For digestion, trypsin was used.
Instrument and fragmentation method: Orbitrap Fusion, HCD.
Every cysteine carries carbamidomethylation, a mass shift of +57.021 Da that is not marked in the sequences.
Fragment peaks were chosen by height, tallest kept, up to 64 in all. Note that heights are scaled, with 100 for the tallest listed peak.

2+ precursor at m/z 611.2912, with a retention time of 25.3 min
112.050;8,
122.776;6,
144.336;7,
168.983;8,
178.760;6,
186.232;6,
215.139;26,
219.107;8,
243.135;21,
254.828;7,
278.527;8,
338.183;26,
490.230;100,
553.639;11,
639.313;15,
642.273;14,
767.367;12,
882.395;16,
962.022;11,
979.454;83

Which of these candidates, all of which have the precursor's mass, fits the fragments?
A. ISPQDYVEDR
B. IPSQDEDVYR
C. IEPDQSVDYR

Candidate C. Count the b and y ions that match: 0 for A, 1 for B and 7 for C.

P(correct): 99%
Fragment matches:
y2: 338.183
y5: 639.313
y6: 767.367
y7: 882.395
y8: 979.454
y8++: 490.230
b2: 243.135
a2: 215.139
int PDQSVD: 642.273